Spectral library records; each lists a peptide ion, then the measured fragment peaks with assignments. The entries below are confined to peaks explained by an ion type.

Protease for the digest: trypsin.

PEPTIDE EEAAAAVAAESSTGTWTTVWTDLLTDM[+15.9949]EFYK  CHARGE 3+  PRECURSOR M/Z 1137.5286
120.08[302] <imm F>
147.11[272] <y1>
159.09[905] <imm W>
201.09[232] <internal-EA>
272.12[242] <internal-EAA>
310.18[278] <y2>
312.12[335] <b3-H2O>
313.19[235] <internal-AAAV>
330.13[413] <b3>
383.15[320] <b4-H2O>
401.17[309] <b4>
454.19[282] <b5-H2O>
457.24[293] <y3>
472.20[483] <b5>
525.23[498] <b6-H2O>
543.24[999] <b6>
624.30[237] <b7-H2O>
642.31[882] <b7>
713.34[630] <b8>
733.32[393] <y5>
784.38[352] <b9>
848.35[478] <y6>
885.40[450] <y7-CH4SO>
949.39[953] <y7>
998.48[263] <y8-CH4SO>
1062.48[645] <y8>
1175.57[376] <y9>
1290.59[443] <y10>
1327.64[323] <y11-CH4SO>
1391.64[720] <y11>
1513.71[396] <y12-CH4SO>
1577.72[854] <y12>
1578.72[916] <y12 isotope>
Probability: 0.99